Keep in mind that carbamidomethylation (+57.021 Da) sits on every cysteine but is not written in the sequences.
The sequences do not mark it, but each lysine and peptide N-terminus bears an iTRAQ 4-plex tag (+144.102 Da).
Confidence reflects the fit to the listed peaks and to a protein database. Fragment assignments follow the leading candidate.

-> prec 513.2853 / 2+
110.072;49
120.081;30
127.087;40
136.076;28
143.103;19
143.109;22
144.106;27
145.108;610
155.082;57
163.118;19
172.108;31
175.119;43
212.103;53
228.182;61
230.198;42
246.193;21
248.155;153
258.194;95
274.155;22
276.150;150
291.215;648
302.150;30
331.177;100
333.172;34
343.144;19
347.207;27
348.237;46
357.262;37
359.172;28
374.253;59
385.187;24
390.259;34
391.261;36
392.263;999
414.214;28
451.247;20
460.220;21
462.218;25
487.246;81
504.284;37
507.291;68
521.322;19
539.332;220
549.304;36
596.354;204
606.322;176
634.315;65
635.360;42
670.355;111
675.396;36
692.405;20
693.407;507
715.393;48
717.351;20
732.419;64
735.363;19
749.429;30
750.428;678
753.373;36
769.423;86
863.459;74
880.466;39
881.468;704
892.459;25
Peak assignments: [(291.215, "y1 +K"), (392.263, "y2 +T"), (539.332, "y3 +F"), (596.354, "y4 +G"), (693.407, "y5 +P"), (347.207, "y5 2+"), (750.428, "y6 +G"), (276.150, "b1 +M"), (333.172, "b2 +G"), (487.246, "b4 +PG"), (634.315, "b5 +F"), (735.363, "b6 +T"), (374.253, "y2-H2O"), (521.322, "y3-H2O"), (675.396, "y5-H2O"), (732.419, "y6-H2O"), (717.351, "b6-H2O"), (248.155, "a1"), (606.322, "a5"), (504.284, "p-H2O 2+"), (127.087, "int(GP-CO)"), (155.082, "int(GP)"), (212.103, "int(GPG)"), (302.150, "int(PGF)"), (359.172, "int(GPGF)"), (120.081, "imm F"), (145.108, "intact tag")]
Hits:
#1 MGPGFTK (prob. 0.99)
Modified residues: only the fixed ones | Formula: C41[13C]6H76N10[15N]2O11S | Calculated monoisotopic mass: 1024.5619 Da | Intensity explained: 70% | Bonds covered: 6 of 6 | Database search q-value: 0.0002 | Protein match: Prostaglandin G/H synthase 1 (Ptgs1, P22437) | Residues: 218-224 | Species: Mus musculus | Residues whose order the peaks leave open: none

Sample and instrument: Derived from Mus musculus. Conditions of this sample: material: sperm; itraq mix: Cmtm4 knockout and wild type. The digestion used trypsin. Spectrometer: Q Exactive.